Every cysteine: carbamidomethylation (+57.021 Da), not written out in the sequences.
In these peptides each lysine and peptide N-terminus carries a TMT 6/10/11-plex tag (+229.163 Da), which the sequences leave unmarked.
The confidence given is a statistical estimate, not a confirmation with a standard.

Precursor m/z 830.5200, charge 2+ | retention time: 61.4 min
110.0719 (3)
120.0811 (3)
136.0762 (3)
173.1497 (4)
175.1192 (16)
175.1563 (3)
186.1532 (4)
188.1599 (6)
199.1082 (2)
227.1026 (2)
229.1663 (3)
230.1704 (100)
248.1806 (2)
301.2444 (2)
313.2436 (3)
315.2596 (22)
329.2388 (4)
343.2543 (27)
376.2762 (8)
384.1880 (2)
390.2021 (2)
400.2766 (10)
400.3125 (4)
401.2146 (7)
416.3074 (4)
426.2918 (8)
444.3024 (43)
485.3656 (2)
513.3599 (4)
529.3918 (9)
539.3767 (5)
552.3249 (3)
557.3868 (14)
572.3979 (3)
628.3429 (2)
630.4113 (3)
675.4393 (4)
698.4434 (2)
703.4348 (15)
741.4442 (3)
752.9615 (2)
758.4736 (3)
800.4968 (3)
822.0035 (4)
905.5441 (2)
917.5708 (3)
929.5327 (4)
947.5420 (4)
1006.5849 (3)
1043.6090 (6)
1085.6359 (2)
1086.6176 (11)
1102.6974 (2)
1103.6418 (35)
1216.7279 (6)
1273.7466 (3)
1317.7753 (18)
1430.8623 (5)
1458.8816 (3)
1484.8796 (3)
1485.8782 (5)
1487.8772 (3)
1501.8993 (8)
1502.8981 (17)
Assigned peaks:
- 120.0811: F immonium
- 175.1192: y(1)
- 199.1082: internal-PT
- 227.1026: internal-PE
- 230.1704: whole tag
- 315.2596: a(1)
- 343.2543: b(1)
- 384.1880: y(3)-NH3
- 401.2146: y(3)
- 416.3074: a(2)
- 426.2918: b(2)-H2O
- 444.3024: b(2)
- 529.3918: a(3)
- 539.3767: b(3)-H2O
- 552.3249: y(7)++
- 557.3868: b(3)
- 630.4113: b(7)++
- 703.4348: internal-PTFK
- 741.4442: y(4)-NH3
- 758.4736: y(4)
- 822.0035: precursor-NH3++
- 905.5441: y(5)
- 929.5327: internal-PTFKPE
- 1006.5849: y(6)
- 1085.6359: y(7)-H2O
- 1086.6176: y(7)-NH3
- 1103.6418: y(7)
- 1216.7279: y(8)
- 1317.7753: y(9)
Best hit: ITIPTFKPER [99%]
Modifications: only the fixed ones
Elemental formula: C72[13C]8H132N16[15N]2O19
Theoretical neutral mass: 1659.0125 Da
Mass error: +7.8 ppm
Cleavages seen: 8 of 9
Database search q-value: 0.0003
Species: Mus musculus

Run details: The sample is from Mus musculus. The sample: material: skeletal muscle. Proteins were cut into peptides with trypsin. What were the spectra measured on? Q Exactive HF.